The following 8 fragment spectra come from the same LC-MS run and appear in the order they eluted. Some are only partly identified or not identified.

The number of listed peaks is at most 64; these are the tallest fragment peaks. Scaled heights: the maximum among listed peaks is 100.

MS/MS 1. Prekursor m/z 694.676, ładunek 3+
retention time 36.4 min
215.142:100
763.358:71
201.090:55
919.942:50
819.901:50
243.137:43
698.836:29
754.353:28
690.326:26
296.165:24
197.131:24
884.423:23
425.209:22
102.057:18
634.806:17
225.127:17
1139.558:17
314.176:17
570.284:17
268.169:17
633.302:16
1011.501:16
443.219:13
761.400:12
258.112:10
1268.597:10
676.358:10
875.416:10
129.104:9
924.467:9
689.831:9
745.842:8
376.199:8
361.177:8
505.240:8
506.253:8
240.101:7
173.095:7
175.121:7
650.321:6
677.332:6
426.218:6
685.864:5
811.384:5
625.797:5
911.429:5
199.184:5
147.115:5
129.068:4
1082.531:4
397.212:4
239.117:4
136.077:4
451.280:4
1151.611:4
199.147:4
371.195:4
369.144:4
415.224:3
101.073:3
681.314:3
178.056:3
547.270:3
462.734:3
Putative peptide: ELAEIEQEGASYKQENSR at M+1 (99%)
Modifications: none
Backbone bonds with an ion: 15 of 17
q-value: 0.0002
Observed mass: 2081.006 Da (M+1 peak)
What each peak is:
- 101.073: immonium Q
- 102.057: a1
- 129.068: internal-GA
- 136.077: immonium Y
- 173.095: internal-AE-CO
- 175.121: y1
- 201.090: internal-AE
- 215.142: a2
- 225.127: b2-H2O
- 240.101: internal-EQ-H2O
- 243.137: b2
- 258.112: internal-EQ
- 296.165: b3-H2O
- 314.176: b3
- 371.195: internal-IEQ
- 376.199: y3
- 415.224: a4
- 425.209: b4-H2O
- 443.219: b4
- 462.734: y7^2
- 505.240: y4
- 506.253: y8^2
- 570.284: y10^2
- 625.797: y11-H2O^2
- 633.302: y5
- 634.806: y11^2
- 689.831: y12-H2O^2
- 690.326: y12-NH3^2
- 698.836: y12^2
- 754.353: y13-H2O^2
- 761.400: y6
- 763.358: y13^2
- 811.384: y14-NH3^2
- 819.901: y14^2
- 875.416: y15-H2O^2
- 884.423: y15^2
- 911.429: y16-NH3^2
- 919.942: y16^2
- 924.467: y7
- 1011.501: y8
- 1082.531: y9
- 1139.558: y10
- 1268.597: y11

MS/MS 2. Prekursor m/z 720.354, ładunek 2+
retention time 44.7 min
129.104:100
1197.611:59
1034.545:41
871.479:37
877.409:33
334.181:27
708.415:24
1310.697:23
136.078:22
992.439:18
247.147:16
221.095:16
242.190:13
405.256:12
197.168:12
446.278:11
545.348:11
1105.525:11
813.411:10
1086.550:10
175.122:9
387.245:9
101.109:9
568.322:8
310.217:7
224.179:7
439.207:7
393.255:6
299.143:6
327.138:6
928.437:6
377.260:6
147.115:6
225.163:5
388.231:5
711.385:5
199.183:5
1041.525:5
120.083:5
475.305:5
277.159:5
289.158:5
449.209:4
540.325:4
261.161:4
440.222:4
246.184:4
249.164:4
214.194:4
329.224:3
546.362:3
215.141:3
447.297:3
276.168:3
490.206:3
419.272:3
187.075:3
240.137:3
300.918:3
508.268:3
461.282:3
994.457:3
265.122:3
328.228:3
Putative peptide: YGIIDPEM(ox)EVEK at M+1 (75%); another sequence or form (25%)
Observed mass: 1438.693 Da (M+1 peak)
What each peak is:
- 101.109: immonium K
- 129.104: y1-H2O
- 136.078: immonium Y
- 147.115: y1
- 221.095: b2
- 334.181: b3
- 439.207: y7^2
- 813.411: y7-CH4SO
- 877.409: y7
- 928.437: y8-CH4SO
- 992.439: y8
- 1041.525: y9-CH4SO
- 1105.525: y9

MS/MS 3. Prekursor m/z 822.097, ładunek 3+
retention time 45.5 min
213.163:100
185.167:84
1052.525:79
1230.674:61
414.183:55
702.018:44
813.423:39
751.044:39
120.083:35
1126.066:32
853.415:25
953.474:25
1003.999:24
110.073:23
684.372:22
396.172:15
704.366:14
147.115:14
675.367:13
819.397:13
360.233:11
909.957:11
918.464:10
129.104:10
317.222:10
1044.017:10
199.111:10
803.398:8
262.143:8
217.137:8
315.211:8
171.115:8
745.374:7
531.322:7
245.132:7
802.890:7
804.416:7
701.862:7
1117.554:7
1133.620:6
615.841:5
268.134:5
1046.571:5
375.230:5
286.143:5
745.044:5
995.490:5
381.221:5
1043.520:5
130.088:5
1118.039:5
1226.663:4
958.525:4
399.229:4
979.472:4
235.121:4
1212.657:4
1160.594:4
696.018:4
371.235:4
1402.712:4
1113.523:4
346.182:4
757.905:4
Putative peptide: VIFPTSITSDNQNKVDSNQLDK at M+1 (99%)
Modifications: none
Backbone bonds with an ion: 15 of 21
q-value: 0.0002
Observed mass: 2463.269 Da (M+1 peak)
What each peak is:
- 120.083: immonium F
- 129.104: y1-H2O
- 130.088: y1-NH3
- 147.115: y1
- 171.115: internal-PT-CO
- 185.167: a2
- 199.111: internal-PT
- 213.163: b2
- 217.137: internal-FP-CO
- 245.132: internal-FP
- 262.143: y2
- 268.134: internal-PTS-H2O
- 286.143: internal-PTS
- 346.182: internal-FPT
- 360.233: b3
- 375.230: y3
- 399.229: internal-PTSI
- 701.862: y12^2
- 702.018: y19^3
- 704.366: y6
- 751.044: y20^3
- 802.890: y14^2
- 803.398: y14^2 isotope
- 819.397: y7
- 853.415: y15^2
- 909.957: y16^2
- 918.464: y8
- 953.474: y17^2
- 995.490: y18-NH3^2
- 1003.999: y18^2
- 1043.520: y19-H2O^2
- 1044.017: y19-NH3^2
- 1046.571: y9
- 1052.525: y19^2
- 1117.554: y20-NH3^2
- 1126.066: y20^2
- 1402.712: y12

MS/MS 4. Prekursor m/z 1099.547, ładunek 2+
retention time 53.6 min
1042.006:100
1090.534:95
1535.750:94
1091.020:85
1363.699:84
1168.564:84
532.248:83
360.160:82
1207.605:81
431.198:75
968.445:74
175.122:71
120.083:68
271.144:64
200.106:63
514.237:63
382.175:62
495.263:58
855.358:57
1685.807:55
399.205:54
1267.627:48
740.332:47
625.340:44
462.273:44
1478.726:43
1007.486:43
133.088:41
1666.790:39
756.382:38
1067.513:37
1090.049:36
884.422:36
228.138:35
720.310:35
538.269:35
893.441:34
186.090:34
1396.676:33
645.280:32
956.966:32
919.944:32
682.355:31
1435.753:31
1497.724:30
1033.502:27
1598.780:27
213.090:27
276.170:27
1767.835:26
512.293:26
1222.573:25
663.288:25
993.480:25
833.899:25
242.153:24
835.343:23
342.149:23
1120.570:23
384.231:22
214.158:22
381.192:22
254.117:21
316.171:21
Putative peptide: QAAQLSTTEVTVIDSDFTDR at M+1 (99%)
Modifications: none
Backbone bonds with an ion: 15 of 19
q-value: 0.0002
Observed mass: 2197.079 Da (M+1 peak)
What each peak is:
- 120.083: immonium F
- 175.122: y1
- 200.106: b2
- 214.158: internal-QL-CO
- 242.153: internal-QL
- 254.117: b3-NH3
- 271.144: b3
- 381.192: b4-H2O
- 382.175: b4-NH3
- 384.231: internal-AAQL
- 399.205: b4
- 495.263: b5-NH3
- 512.293: b5
- 538.269: y4
- 682.355: b7-H2O
- 740.332: y6
- 855.358: y7
- 968.445: y8
- 1067.513: y9
- 1090.049: precursor-H2O^2
- 1090.534: precursor-NH3^2
- 1168.564: y10
- 1267.627: y11
- 1396.676: y12
- 1497.724: y13
- 1598.780: y14
- 1685.807: y15

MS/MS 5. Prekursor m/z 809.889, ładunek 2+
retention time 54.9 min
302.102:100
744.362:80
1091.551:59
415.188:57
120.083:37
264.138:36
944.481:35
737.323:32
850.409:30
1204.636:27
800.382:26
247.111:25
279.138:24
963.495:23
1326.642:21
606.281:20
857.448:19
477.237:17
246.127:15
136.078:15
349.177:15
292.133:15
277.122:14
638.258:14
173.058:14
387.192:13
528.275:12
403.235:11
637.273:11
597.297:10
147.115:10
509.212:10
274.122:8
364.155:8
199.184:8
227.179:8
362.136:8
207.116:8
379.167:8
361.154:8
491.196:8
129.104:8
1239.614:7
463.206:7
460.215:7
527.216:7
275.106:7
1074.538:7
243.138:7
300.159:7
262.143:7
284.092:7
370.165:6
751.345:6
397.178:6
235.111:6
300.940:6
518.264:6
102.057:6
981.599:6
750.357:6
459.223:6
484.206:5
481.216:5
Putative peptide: QYSFELLMEQSDK at M+1 (99%)
Modifications: none
Backbone bonds with an ion: 10 of 12
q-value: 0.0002
Observed mass: 1617.763 Da (M+1 peak)
What each peak is:
- 102.057: immonium E
- 120.083: immonium F
- 129.104: y1-H2O
- 136.078: immonium Y
- 147.115: y1
- 262.143: y2
- 264.138: a2
- 274.122: b2-H2O
- 275.106: b2-NH3
- 292.133: b2
- 349.177: y3
- 361.154: b3-H2O
- 362.136: b3-NH3
- 364.155: internal-SFE
- 379.167: b3
- 459.223: y4-H2O
- 460.215: y4-NH3
- 477.237: y4
- 509.212: b4-NH3
- 606.281: y5
- 637.273: b5-H2O
- 638.258: b5-NH3
- 737.323: y6
- 750.357: b6-H2O
- 751.345: b6-NH3
- 800.382: precursor-H2O^2
- 850.409: y7
- 963.495: y8
- 1074.538: y9-H2O
- 1239.614: y10
- 1326.642: y11

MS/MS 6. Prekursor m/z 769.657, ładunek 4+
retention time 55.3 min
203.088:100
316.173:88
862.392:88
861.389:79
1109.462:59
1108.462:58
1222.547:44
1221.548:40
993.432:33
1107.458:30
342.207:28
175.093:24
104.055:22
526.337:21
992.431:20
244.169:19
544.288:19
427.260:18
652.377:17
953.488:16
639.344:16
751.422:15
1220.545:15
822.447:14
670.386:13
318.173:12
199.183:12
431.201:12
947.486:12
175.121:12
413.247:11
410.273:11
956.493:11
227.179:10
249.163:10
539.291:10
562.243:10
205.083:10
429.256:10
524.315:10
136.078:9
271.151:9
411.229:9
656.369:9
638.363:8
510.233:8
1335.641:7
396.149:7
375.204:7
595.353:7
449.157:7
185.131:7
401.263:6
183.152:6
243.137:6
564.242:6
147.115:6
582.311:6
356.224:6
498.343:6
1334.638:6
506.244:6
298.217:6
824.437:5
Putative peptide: YITDKEISLGYQHVYTPIMANVDLYK at M+1 (60%); another sequence or form (40%)
Observed mass: 3074.599 Da (M+1 peak)
What each peak is:
- 104.055: immonium M
- 136.078: immonium Y
- 147.115: y1
- 249.163: a2
- 822.447: y7
- 824.437: b14^2
- 947.486: b16-H2O^2
- 953.488: y8
- 956.493: b16^2

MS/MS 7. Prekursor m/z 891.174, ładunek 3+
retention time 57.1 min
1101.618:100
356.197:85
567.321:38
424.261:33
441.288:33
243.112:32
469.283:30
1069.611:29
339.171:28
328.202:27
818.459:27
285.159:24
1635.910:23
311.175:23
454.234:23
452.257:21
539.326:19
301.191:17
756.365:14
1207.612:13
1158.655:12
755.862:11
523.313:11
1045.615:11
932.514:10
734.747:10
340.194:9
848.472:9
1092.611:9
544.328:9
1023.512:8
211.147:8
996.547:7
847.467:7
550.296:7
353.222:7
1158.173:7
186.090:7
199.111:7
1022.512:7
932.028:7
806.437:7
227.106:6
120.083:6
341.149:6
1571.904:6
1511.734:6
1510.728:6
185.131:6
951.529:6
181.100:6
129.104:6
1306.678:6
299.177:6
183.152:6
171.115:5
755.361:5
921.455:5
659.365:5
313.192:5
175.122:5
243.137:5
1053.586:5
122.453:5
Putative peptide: IGNALPLENIPVGTVIHNIEM(ox)KPGK at M+1 (90%)
Modifications: oxidation on M21
Backbone bonds with an ion: 9 of 24
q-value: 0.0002
Observed mass: 2670.500 Da (M+1 peak)
What each peak is:
- 129.104: y1-H2O
- 171.115: b2
- 183.152: internal-LP-CO
- 185.131: internal-AL
- 186.090: internal-NA
- 211.147: internal-LP
- 243.112: internal-GNA
- 243.137: internal-LE
- 285.159: b3
- 299.177: internal-NAL
- 301.191: y3
- 328.202: a4
- 339.171: b4-NH3
- 340.194: internal-PLE
- 356.197: b4
- 424.261: internal-NIPV
- 441.288: a5
- 452.257: b5-NH3
- 454.234: internal-PLEN
- 469.283: b5
- 567.321: internal-PLENI
- 818.459: y7
- 932.028: y17^2
- 996.547: y18^2
- 1069.611: y20-CH4SO^2
- 1092.611: y20-H2O^2
- 1101.618: y20^2
- 1571.904: y15-CH4SO
- 1635.910: y15

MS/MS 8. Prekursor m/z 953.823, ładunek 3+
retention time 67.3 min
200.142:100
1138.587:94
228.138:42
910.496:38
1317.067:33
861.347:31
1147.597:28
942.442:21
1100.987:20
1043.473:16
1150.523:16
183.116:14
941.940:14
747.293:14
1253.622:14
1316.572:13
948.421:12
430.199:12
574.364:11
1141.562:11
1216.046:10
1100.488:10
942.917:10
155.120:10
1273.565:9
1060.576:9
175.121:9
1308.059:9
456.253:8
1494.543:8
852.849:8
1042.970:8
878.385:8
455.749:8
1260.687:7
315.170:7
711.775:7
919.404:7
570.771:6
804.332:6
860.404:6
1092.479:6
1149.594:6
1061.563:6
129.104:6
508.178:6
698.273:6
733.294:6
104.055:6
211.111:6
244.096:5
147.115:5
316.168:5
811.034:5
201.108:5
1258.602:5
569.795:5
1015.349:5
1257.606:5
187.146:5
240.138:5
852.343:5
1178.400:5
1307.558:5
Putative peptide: EKLN(deam)GNDDALSVVDQLSDEEISNLLK (45%); EKLNGN(deam)DDALSVVDQLSDEEISNLLK (10%); another sequence or form (45%)
Positional isomers that this scan does not fully resolve.
Observed mass: 2858.447 Da
What each peak is (top candidate):
- 129.104: y1-H2O
- 147.115: y1
- 187.146: y3^2
- 240.138: b2-H2O
- 570.771: b11-H2O^2
- 574.364: y5
- 1060.576: y9
- 1147.597: y10
- 1257.606: b12
- 1258.602: b12 isotope
- 1260.687: y11

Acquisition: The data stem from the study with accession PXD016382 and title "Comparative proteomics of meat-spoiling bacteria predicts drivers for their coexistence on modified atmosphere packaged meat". Sample conditions: material: bacterial cells; medium: meat simulation medium; time: exponential growth phase. Digest: trypsin. Which instrument and fragmentation? Q Exactive HF-X and HCD.